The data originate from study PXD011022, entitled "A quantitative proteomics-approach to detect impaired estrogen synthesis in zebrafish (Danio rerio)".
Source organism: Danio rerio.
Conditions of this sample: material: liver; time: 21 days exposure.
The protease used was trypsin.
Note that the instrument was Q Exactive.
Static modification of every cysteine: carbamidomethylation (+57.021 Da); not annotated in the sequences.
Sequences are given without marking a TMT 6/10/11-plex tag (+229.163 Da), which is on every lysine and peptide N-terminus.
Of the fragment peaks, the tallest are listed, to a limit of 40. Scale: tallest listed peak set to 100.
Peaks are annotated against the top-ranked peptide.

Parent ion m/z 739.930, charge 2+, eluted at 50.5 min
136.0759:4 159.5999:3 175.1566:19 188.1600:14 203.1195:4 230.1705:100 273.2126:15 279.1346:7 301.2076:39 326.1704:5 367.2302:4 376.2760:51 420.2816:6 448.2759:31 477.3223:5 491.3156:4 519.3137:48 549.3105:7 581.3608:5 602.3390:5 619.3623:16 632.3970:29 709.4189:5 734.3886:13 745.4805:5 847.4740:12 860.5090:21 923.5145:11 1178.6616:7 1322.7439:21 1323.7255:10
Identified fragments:
whole tag 230.1705
a1 273.2126
b1 301.2076
y1 376.2760
a2 420.2816
b2 448.2759
a3 491.3156
b3 519.3137
y3-NH3 602.3390
y3 619.3623
b4 632.3970
y4 734.3886
b5 745.4805
y5 847.4740
b6 860.5090
y8 1178.6616
Peptide call: AFAIIDQDK 99%
PTMs: only the fixed ones
Calculated mass: 1477.8546 Da
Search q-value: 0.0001
From protein: Parvalbumin (pvalb4, Q6IMW7)
Position in protein: 47-55
Precursor neutral mass: 1477.845 Da
Stretches of unproven order: Q7-D8